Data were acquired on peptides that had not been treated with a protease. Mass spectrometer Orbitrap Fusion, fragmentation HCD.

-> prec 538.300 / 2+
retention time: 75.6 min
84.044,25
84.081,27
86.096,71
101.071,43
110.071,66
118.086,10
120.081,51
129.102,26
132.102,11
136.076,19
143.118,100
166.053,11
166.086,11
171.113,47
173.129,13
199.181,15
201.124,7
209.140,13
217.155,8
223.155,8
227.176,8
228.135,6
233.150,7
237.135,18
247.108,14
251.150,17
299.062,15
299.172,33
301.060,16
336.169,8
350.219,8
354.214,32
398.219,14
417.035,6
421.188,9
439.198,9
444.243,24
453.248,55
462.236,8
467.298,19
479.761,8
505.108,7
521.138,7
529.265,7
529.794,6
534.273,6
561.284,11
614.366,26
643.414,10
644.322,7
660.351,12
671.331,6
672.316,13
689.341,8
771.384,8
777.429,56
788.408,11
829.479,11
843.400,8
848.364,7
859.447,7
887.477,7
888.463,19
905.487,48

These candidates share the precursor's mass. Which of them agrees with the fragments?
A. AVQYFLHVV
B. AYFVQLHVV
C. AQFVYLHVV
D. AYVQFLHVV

It's A: AVQYFLHVV.

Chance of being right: 0.99
Annotation: 84.044 is imm Q-NH3, 86.096 is imm L/I, 101.071 is imm Q, 110.071 is imm H, 118.086 is y1, 120.081 is imm F, 136.076 is imm Y, 143.118 is a2, 171.113 is b2, 209.140 is int HV-CO, 217.155 is y2, 223.155 is int LH-CO, 228.135 is int VQ, 237.135 is int HV, 251.150 is int LH, 299.172 is b3, 350.219 is int LHV, 354.214 is y3, 398.219 is int FLH, 439.198 is int QYF, 453.248 is y7++, 462.236 is b4, 467.298 is y4, 479.761 is b8++, 561.284 is int YFLH, 614.366 is y5, 777.429 is y6, 859.447 is b7, 888.463 is y7-NH3, 905.487 is y7